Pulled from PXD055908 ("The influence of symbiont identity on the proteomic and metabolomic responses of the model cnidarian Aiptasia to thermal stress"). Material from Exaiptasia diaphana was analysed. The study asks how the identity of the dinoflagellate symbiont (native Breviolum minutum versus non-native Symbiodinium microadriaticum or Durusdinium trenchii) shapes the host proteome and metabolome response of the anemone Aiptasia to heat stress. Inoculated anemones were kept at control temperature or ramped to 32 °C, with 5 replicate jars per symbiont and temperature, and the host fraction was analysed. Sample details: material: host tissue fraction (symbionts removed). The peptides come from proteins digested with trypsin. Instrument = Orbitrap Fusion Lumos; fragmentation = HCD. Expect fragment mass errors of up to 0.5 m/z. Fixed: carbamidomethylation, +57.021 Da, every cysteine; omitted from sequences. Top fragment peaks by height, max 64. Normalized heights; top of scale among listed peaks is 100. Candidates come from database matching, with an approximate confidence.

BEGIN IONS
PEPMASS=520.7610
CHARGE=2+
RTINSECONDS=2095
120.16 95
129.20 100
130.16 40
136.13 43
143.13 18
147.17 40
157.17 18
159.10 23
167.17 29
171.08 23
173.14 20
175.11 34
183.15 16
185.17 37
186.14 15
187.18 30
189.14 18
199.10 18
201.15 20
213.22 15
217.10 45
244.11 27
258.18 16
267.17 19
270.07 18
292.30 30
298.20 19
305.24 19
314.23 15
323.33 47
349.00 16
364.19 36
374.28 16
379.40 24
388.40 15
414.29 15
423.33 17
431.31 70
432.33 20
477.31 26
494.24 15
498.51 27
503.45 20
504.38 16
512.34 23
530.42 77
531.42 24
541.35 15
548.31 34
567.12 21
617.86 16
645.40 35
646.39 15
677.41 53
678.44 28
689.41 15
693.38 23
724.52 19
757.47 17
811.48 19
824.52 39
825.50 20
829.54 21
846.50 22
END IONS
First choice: TDFFVGAQR (0.99)
PTMs: none
Molecular formula: C47H69N13O14
Theoretical neutral mass: 1039.5087 Da
Matched intensity: 35%
Bonds covered: 6 of 8
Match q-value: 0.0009
Source protein: Nuclear migration protein nudC (A0A913XGV6)
Position in protein: 39-47
Neutral mass: 1039.507 Da
Residues whose order the peaks leave open: T1-D2, A7-Q8
Fragment assignments: y1 at 175.11 | y3 at 374.28 | y4 at 431.31 | y5 at 530.42 | y6 at 677.41 | y7 at 824.52 | b2 at 217.10 | b3 at 364.19 | y1-H2O at 157.17 | y4-NH3 at 414.29 | b2-H2O at 199.10 | a2 at 189.14 | immonium F at 120.16 | y4 M+1 at 432.33 | y5 M+1 at 531.42 | y6 M+1 at 678.44 | y7 M+1 at 825.50